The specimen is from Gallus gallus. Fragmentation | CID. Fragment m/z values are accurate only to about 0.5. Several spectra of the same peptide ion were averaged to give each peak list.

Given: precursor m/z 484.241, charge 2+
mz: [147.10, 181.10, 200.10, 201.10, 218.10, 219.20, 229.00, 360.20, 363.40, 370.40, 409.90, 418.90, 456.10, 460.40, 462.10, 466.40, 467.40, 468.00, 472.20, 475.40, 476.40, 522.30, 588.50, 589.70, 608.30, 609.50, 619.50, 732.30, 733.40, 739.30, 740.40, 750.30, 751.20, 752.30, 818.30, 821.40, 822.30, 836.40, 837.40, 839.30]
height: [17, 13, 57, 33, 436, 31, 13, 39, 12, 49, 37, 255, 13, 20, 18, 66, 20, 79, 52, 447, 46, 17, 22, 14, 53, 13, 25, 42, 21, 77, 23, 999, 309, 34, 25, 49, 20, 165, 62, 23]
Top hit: MPMKFDAK 99%
Modifications: none; Calculated mass: 966.4667 Da; Intensity explained: 83%; Bonds covered: 5 of 7; Protein: Vitellogenin-2 (VTG2, P02845); Residues: 878-885; Protein's organism: Gallus gallus; Order not shown by the fragments: K4-D6
What each peak is:
b6	750.30
parent-H2O(2+)	475.40
y2	218.10
b6 M+1	751.20
y7(2+)	418.90
y7	836.40
y6	739.30
y7 M+1	837.40
y2-H2O	200.10
y5	608.30
y6(2+)	370.40
b7	821.40
b6-H2O	732.30
b3	360.20
y7-H2O	818.30
y6 M+1	740.40
b7 M+1	822.30
y1	147.10